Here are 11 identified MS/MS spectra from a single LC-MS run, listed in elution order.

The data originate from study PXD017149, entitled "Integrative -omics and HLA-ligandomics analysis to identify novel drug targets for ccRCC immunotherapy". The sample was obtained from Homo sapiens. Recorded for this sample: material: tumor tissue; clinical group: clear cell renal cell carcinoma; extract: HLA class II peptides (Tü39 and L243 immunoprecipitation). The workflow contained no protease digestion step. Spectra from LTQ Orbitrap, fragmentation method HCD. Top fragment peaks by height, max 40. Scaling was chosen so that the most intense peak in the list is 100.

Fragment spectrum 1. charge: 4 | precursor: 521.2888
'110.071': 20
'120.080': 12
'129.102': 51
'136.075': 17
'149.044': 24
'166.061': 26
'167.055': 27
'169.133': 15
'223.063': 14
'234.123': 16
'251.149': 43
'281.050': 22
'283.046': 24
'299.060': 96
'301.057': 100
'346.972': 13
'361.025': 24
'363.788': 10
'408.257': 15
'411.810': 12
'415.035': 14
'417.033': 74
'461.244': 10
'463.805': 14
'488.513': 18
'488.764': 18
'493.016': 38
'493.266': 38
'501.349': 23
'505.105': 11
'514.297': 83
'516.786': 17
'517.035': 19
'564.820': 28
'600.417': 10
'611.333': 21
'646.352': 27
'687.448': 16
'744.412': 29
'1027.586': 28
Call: IHTDKPVYTPDQSVKVRV
How sure: firm
Precursor mass error: -0.4 ppm | Matched intensity: 42% | Bond coverage: 10 of 17
Annotated peaks: 110.071 Imm-H, 136.075 Imm-Y, 251.149 b2, 408.257 y7^2, 493.016 y17^4, 493.266 y17^4 13C, 501.349 y4, 514.297 y9^2, 516.786 parent-H2O^4, 517.035 parent-NH3^4, 564.820 y10^2, 600.417 y5, 611.333 y16^3, 646.352 y11^2, 687.448 y6, 744.412 y13^2, 1027.586 y9

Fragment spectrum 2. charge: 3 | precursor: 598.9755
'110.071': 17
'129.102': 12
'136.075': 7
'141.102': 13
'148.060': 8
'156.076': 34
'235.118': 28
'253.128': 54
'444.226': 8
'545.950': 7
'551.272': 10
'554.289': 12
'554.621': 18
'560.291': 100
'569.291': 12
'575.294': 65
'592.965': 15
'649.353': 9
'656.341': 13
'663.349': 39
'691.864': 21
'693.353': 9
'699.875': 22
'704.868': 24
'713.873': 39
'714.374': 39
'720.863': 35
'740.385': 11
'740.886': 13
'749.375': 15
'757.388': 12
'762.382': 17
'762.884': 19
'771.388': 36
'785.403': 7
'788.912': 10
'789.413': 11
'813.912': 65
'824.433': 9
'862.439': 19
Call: APGTFRVEFSERAAKE
How sure: good
Precursor mass error: -0.8 ppm | Matched intensity: 22% | Bond coverage: 4 of 15
Annotated peaks: 141.102 a2, 148.060 y1, 575.294 y15^3, 592.965 parent-H2O^3, 785.403 y13^2, 813.912 y14^2, 824.433 b15^2, 862.439 y15^2

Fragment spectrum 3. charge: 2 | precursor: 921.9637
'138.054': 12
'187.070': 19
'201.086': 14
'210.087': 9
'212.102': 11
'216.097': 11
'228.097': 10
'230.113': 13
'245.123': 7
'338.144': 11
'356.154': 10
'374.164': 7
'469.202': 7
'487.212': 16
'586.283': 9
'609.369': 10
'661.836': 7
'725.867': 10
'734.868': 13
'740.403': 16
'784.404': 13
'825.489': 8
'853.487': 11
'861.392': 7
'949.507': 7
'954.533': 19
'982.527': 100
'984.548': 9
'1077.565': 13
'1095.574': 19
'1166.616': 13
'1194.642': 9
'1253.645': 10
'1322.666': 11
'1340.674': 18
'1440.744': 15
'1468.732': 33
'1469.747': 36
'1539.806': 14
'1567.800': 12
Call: GSTQPIRIEPSSSQVAEG
How sure: firm
Precursor mass error: +0.5 ppm | Matched intensity: 83% | Bond coverage: 9 of 17
Annotated peaks: 187.070 y2-H2O, 201.086 int(AE), 212.102 int(TQ-H2O), 216.097 int(SQ), 228.097 b3-H2O, 230.113 int(TQ), 356.154 b4-H2O, 374.164 b4, 487.212 int(PSSSQ), 586.283 int(PSSSQV), 609.369 int(PIRIE), 661.836 b13-H2O^2, 725.867 b14-H2O^2, 734.868 b14^2, 740.403 b7, 784.404 b15^2, 825.489 a8, 853.487 b8, 861.392 y9, 954.533 a9, 982.527 b9, 1166.616 b11, 1253.645 b12, 1322.666 b13-H2O, 1340.674 b13, 1440.744 a14, 1468.732 b14, 1469.747 y14, 1539.806 a15, 1567.800 b15

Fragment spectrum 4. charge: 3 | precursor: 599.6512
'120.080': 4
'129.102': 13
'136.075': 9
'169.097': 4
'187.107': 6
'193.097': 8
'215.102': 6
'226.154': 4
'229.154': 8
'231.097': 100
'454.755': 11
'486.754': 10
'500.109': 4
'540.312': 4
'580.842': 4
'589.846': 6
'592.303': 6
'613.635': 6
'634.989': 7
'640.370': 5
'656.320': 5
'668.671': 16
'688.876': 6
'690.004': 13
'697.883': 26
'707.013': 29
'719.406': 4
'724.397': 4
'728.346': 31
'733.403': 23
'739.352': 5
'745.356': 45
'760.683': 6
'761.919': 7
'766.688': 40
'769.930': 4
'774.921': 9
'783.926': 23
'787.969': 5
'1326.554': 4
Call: KPSPRLGELTVTDATPD
How sure: good
Precursor mass error: +0.1 ppm | Matched intensity: 41% | Bond coverage: 7 of 16
Annotated peaks: 226.154 b2, 231.097 y2, 540.312 b10^2, 580.842 b11-H2O^2, 589.846 b11^2, 640.370 b12^2, 688.876 b13-H2O^2, 697.883 b13^2, 724.397 b14-H2O^2, 733.403 b14^2, 774.921 b15-H2O^2, 783.926 b15^2

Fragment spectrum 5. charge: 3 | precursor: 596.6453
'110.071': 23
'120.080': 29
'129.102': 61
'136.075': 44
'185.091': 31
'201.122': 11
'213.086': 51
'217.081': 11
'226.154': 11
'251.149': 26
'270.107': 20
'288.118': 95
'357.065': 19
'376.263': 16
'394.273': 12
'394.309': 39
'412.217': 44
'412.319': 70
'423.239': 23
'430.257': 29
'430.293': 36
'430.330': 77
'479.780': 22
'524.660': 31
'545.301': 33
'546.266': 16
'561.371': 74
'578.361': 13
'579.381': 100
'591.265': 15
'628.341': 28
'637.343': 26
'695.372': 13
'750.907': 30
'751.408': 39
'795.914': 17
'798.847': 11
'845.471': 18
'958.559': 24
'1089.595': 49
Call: IHSTRIHIMPSLNPDG
How sure: good
Precursor mass error: -0.4 ppm | Matched intensity: 37% | Bond coverage: 6 of 15
Annotated peaks: 110.071 Imm-H, 251.149 b2, 270.107 y3-H2O, 288.118 y3, 412.217 int(PSLN), 423.239 b7^2, 479.780 b8^2, 545.301 b9^2, 628.341 b11-H2O^2, 637.343 b11^2, 750.907 b13^2, 751.408 b13^2 13C, 845.471 b7, 958.559 b8, 1089.595 b9

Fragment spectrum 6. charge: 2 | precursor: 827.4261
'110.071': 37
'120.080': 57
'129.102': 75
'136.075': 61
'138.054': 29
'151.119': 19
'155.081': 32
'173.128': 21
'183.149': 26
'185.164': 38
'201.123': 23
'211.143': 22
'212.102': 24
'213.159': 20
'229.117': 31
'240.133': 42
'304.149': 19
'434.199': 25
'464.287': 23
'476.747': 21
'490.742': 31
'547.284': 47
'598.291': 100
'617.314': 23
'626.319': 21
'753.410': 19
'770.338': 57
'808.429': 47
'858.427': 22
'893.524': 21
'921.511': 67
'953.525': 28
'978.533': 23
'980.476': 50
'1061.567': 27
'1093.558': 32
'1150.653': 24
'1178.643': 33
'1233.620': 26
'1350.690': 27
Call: GDPRESQPLLGTVIDG
How sure: good
Precursor mass error: +0.4 ppm | Matched intensity: 33% | Bond coverage: 6 of 15
Annotated peaks: 304.149 y3, 434.199 b8^2, 490.742 b9^2, 547.284 b10^2, 598.291 int(PRESQ), 617.314 b12-H2O^2, 626.319 b12^2, 770.338 b7, 980.476 b9, 1093.558 b10, 1233.620 b12-H2O, 1350.690 b13

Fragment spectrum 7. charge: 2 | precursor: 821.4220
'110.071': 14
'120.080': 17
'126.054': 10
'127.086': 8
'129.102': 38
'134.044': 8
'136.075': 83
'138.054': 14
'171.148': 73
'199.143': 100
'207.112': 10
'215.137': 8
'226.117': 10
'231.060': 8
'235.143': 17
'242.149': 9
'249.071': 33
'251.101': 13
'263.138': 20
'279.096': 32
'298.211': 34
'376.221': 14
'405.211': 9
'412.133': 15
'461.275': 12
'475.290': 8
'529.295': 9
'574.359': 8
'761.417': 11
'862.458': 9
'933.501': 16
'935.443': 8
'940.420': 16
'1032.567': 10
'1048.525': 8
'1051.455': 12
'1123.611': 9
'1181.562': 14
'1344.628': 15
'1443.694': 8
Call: VVVYLQKLDTAYDD
How sure: firm
Precursor mass error: -0.2 ppm | Matched intensity: 73% | Bond coverage: 8 of 13
Annotated peaks: 134.044 y1, 136.075 Imm-Y, 171.148 a2, 199.143 b2, 231.060 y2-H2O, 235.143 int(VY-CO), 242.149 int(LQ), 249.071 y2, 251.101 int(YD-CO), 263.138 int(VY), 279.096 int(YD), 298.211 b3, 376.221 int(VYL), 405.211 int(YLQ), 412.133 y3, 461.275 b4, 475.290 int(VVYL), 574.359 b5, 940.420 y8, 1051.455 y9-NH3, 1181.562 y10, 1344.628 y11, 1443.694 y12

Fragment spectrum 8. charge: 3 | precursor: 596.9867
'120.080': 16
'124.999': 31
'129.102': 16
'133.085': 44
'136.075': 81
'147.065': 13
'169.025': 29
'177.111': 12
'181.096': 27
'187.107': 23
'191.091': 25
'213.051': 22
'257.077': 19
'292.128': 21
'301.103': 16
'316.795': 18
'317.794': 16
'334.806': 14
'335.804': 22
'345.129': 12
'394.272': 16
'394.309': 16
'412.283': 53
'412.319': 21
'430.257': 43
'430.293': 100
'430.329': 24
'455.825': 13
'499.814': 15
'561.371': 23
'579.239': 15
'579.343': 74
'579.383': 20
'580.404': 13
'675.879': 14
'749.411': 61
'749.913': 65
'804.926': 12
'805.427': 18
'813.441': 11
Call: YQFFIRASTVKGFGPA
How sure: good
Precursor mass error: +1.3 ppm | Matched intensity: 29% | Bond coverage: 4 of 15
Annotated peaks: 120.080 Imm-F, 136.075 Imm-Y, 187.107 y2, 292.128 b2, 675.879 y13^2, 749.411 y14^2, 749.913 y14^2 13C, 804.926 y15-NH3^2, 805.427 y15-NH3^2 13C, 813.441 y15^2

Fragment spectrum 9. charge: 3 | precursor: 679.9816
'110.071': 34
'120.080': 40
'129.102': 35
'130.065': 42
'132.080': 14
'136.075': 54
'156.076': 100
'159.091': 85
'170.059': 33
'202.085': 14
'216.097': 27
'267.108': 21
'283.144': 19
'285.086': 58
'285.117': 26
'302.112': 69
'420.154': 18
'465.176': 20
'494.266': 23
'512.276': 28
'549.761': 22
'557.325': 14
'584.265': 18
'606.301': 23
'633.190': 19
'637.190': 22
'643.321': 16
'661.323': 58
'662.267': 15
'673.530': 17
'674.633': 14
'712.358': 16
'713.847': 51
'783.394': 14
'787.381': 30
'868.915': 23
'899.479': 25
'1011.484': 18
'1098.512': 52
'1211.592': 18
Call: WDYFSQLSNNAKEAVEH
How sure: firm
Precursor mass error: +0.1 ppm | Matched intensity: 66% | Bond coverage: 11 of 16
Annotated peaks: 110.071 Imm-H, 120.080 Imm-F, 136.075 Imm-Y, 156.076 y1, 159.091 Imm-W, 216.097 int(SQ), 267.108 y2-H2O, 285.117 y2, 302.112 b2, 465.176 b3, 549.761 y10^2, 584.265 y5, 606.301 y11^2, 661.323 y12-H2O^2, 712.358 y6, 713.847 y13^2, 783.394 y7, 787.381 y14^2, 868.915 y15^2, 1011.484 y9, 1098.512 y10, 1211.592 y11

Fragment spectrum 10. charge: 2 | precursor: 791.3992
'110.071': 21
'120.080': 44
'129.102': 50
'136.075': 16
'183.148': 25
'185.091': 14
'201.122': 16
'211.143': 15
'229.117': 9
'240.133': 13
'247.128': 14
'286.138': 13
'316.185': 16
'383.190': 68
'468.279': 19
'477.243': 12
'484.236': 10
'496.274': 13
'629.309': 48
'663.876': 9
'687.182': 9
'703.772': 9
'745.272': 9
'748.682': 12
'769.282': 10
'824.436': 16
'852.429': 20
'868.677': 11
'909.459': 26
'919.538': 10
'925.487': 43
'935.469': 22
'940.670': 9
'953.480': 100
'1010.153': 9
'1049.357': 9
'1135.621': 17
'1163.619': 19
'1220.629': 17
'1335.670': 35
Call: FGRFGSSLTPLGDLD
How sure: good
Precursor mass error: +0.2 ppm | Matched intensity: 59% | Bond coverage: 5 of 14
Annotated peaks: 120.080 Imm-F, 229.117 y2-H2O, 247.128 y2, 286.138 int(LGD), 383.190 int(PLGD), 477.243 b9^2, 496.274 int(PLGDL), 629.309 y6, 824.436 a8, 852.429 b8, 925.487 a9, 935.469 b9-H2O, 953.480 b9, 1135.621 a11, 1163.619 b11, 1220.629 b12, 1335.670 b13

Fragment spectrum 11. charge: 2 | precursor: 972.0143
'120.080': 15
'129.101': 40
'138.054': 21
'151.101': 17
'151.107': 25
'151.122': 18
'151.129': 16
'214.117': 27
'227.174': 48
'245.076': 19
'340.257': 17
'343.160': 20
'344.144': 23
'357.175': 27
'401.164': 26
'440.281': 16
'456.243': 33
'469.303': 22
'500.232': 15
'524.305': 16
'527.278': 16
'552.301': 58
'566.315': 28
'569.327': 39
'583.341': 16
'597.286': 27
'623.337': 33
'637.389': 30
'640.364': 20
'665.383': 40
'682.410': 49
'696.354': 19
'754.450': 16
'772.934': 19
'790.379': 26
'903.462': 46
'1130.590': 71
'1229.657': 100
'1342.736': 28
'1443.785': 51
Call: GVDEVTIVNILTNRSNAQ
How sure: good
Precursor mass error: +1.1 ppm | Matched intensity: 37% | Bond coverage: 7 of 17
Annotated peaks: 129.101 a2, 344.144 int(VDE), 401.164 b4, 500.232 b5, 696.354 b7-H2O, 790.379 y7, 903.462 y8, 1130.590 y10, 1229.657 y11, 1342.736 y12, 1443.785 y13